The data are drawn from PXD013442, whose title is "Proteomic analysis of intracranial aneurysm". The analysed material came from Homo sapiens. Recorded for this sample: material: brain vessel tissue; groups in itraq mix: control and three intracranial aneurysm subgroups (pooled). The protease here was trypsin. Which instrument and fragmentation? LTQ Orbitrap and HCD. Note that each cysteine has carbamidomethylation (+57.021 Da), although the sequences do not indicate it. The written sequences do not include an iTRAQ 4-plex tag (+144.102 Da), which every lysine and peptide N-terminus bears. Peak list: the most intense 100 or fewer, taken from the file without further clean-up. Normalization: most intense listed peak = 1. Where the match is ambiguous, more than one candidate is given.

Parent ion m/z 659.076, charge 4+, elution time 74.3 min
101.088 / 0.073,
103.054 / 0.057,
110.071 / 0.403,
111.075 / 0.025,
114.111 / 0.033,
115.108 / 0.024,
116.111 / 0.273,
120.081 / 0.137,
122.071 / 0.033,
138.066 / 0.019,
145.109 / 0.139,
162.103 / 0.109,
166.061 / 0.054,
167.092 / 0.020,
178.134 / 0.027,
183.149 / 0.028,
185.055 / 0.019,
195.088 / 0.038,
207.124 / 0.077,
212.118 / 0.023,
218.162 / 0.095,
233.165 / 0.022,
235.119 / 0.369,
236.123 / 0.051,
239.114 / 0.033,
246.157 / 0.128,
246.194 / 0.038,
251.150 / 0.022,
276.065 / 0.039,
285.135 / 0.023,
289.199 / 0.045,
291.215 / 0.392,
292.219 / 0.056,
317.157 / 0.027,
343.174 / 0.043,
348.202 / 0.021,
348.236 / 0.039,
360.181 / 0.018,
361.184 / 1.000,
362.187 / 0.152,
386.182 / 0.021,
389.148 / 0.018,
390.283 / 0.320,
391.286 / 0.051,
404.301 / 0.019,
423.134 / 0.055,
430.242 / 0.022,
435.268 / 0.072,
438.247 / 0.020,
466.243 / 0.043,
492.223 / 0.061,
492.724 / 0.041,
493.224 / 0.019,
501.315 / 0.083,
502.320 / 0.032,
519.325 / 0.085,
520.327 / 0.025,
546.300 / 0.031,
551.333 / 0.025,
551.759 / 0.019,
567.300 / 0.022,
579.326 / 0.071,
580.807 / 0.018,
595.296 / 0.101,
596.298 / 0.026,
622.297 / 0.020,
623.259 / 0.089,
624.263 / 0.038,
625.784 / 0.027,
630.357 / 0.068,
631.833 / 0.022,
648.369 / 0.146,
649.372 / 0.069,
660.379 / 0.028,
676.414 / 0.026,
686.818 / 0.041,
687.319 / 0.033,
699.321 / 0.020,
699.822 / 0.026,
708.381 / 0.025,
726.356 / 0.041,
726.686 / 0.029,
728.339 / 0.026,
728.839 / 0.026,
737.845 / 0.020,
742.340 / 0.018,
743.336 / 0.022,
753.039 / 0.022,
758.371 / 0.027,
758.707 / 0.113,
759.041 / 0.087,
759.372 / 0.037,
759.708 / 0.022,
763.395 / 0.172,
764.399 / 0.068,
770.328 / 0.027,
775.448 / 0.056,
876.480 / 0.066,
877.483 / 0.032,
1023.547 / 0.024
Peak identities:
291.215  y1
390.283  y2
519.325  y3
648.369  y4
763.395  y5
876.480  y6
1023.547  y7
580.807  y8^2
758.371  y17^3
246.157  b1
361.184  b2
595.296  b4
708.381  b5
492.223  b7^2
622.297  b9^2
686.818  b10^2
501.315  y3-H2O
630.357  y4-H2O
343.174  b2-H2O
728.339  b11-H2O^2
218.162  a1
430.242  a3
567.300  a4
207.124  PH-CO internal
235.119  PH internal
239.114  TH internal
251.150  HL internal
276.065  CD internal
285.135  HF internal
348.202  PHL internal
386.182  THF internal
389.148  LCD internal
423.134  CDF internal
623.259  PHLCD internal
770.328  PHLCDF internal
110.071  imm H
120.081  imm F
145.109  tag ion
114.111  tag reporter
115.108  tag reporter
116.111  tag reporter
111.075  imm H M+1
236.123  PH internal M+1
292.219  y1 M+1
362.187  b2 M+1
391.286  y2 M+1
492.724  b7^2 M+1
493.224  b7^2 M+2
502.320  y3-H2O M+1
520.327  y3 M+1
596.298  b4 M+1
624.263  PHLCD internal M+1
649.372  y4 M+1
687.319  b10^2 M+1
728.839  b11-H2O^2 M+1
764.399  y5 M+1
877.483  y6 M+1
Ranked matches:
* TDPHLCDFLETHFLDEEVK | near certain
Modifications: only the fixed ones
Formula: C112[13C]6H177N27[15N]2O37S
Theoretical neutral mass: 2632.2723 Da
Intensity explained: 78%
Species: Homo sapiens
Observed mass: 2632.275 Da
Order not shown by the fragments: P3-H4, C6-D7, F8-L9